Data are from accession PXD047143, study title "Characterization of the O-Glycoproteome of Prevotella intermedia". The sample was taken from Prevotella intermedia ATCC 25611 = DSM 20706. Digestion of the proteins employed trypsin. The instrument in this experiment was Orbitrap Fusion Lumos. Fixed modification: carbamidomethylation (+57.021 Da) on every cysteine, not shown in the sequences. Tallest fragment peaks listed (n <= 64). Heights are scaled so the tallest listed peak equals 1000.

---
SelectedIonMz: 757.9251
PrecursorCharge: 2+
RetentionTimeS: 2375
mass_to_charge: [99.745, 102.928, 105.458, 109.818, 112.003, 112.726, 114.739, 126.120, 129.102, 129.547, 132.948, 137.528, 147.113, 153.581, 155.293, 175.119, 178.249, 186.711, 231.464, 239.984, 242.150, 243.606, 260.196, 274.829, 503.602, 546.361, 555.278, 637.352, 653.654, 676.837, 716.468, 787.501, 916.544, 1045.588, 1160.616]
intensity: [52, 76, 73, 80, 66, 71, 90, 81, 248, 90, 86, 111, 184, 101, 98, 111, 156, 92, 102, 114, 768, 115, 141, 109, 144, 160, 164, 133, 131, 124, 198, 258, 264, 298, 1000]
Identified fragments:
y1-H2O: 129.102
y1: 147.113
b3: 242.150
y5: 546.361
y12^2+: 637.352
y7: 716.468
y8: 787.501
y9: 916.544
y10: 1045.588
y11: 1160.616
ID: GALIDEEAVASALKK
P(correct): 0.98
Monoisotopic mass: 1513.8352 Da
Error: +0.3 ppm
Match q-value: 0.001
Observed mass: 1513.836 Da